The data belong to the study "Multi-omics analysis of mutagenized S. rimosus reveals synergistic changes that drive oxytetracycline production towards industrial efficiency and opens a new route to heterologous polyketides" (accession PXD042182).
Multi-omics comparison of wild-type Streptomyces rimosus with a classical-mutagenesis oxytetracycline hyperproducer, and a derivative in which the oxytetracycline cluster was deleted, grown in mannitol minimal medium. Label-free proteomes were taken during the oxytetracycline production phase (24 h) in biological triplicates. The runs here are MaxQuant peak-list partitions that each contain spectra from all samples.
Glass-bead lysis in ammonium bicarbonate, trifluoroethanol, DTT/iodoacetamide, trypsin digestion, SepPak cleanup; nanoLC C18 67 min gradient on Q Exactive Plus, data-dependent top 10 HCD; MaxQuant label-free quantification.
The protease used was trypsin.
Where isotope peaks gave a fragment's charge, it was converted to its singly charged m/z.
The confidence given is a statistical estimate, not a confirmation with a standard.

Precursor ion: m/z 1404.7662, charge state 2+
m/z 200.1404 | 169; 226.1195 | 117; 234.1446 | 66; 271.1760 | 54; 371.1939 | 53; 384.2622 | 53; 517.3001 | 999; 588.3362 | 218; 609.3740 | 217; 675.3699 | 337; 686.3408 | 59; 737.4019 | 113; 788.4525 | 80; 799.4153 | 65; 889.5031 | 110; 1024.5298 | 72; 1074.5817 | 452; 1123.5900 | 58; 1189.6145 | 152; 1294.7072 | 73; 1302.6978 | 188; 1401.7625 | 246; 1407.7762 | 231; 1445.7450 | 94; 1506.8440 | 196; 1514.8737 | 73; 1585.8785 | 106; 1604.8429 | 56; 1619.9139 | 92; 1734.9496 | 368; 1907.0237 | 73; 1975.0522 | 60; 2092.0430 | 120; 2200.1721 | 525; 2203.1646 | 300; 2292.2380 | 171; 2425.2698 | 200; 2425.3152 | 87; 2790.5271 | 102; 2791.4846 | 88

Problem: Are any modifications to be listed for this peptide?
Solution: No, there is none to report.

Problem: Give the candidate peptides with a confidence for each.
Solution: LAAKPQPQNQFAIVLDGQTISAPSVSK
Assignment confidence: 99%
Other possibilities: -

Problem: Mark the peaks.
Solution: int(AK) at 200.14, int(PQ) at 226.12, y2 at 234.14, int(AAK) at 271.18, int(PSVS) at 371.19, b4 at 384.26, y5 at 517.30, y6 at 588.34, b6 at 609.37, y7 at 675.37, y8 at 788.45, y9 at 889.50, y11 at 1074.58, y12 at 1189.61, b12 at 1294.71, y13 at 1302.70, y14 at 1401.76, b13 at 1407.78, b14 at 1506.84, y16 at 1585.88, b15 at 1619.91, b16 at 1734.95, y19 at 1975.05, y21 at 2200.17, b21-H2O at 2203.16, b22 at 2292.24, y23 at 2425.27

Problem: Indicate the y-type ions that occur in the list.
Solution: y2, y5, y6, y7, y8, y9, y11, y12, y13, y14, y16, y19, y21 and y23.